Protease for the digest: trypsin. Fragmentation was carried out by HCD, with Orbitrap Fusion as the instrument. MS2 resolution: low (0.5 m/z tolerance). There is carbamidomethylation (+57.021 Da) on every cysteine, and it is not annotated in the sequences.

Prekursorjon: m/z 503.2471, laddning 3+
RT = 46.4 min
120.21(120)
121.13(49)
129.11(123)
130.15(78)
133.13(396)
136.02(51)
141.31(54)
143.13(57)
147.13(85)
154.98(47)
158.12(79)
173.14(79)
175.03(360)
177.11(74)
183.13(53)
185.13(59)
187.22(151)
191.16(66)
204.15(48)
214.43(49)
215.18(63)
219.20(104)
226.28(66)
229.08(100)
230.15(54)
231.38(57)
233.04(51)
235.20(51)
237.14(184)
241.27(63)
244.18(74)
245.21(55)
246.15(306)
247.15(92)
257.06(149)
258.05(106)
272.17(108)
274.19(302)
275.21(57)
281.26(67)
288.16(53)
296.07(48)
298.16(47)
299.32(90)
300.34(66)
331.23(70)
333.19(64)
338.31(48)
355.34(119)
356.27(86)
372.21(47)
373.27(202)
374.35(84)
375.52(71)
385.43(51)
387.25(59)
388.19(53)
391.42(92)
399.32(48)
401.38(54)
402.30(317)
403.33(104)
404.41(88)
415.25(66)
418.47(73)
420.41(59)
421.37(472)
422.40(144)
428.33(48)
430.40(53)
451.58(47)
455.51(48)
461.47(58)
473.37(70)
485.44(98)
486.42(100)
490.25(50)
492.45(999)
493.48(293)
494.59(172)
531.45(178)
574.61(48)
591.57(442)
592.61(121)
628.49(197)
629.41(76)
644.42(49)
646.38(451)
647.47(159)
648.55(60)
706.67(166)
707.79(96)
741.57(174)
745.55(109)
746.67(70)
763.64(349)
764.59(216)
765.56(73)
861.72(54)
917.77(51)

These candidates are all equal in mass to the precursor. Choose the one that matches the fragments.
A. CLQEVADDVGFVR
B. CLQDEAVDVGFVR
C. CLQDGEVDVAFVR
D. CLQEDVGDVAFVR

Selected: D, CLQEDVGDVAFVR.

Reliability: 0.99
Fragment ions: 120.21 (imm. F); 133.13 (a1); 175.03 (y1); 246.15 (a2); 274.19 (y2 or b2); 373.27 (b6++ or y7-H2O++); 402.30 (b3); 403.33 (b3 isotope); 421.37 (y3); 422.40 (y3 isotope); 492.45 (y4); 493.48 (y4 isotope); 531.45 (b4); 591.57 (y5); 592.61 (y5 isotope); 646.38 (b5); 647.47 (b5 isotope); 706.67 (y6); 707.79 (y6 isotope); 745.55 (b6 or y7-H2O); 763.64 (y7); 764.59 (y7 isotope)